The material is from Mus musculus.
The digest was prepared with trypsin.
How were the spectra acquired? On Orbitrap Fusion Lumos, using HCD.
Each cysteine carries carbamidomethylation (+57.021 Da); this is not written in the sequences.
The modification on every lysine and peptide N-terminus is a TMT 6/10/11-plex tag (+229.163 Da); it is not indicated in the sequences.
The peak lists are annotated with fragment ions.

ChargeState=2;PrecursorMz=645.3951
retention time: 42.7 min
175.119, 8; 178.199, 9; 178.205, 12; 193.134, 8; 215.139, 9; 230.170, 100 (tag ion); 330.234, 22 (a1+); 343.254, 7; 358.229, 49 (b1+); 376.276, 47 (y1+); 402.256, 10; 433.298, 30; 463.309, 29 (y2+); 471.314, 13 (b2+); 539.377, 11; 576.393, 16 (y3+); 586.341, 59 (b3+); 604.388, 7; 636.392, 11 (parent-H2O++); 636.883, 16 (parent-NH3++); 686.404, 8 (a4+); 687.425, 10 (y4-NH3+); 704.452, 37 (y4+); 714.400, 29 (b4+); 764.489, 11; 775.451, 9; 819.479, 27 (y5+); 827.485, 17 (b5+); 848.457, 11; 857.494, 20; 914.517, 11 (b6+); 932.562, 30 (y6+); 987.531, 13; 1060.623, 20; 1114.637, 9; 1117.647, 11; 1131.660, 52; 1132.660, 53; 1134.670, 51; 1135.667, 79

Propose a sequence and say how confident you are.
- QIDQLSK (99%)

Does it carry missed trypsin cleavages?
No missed sites.

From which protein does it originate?
Thyroid hormone receptor interactor 11 (Trip11, B2RY51), residues 1042 to 1048.

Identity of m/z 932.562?
At m/z 932.562: y6+, corresponding to the last 6 residues (IDQLSK), charge 1+.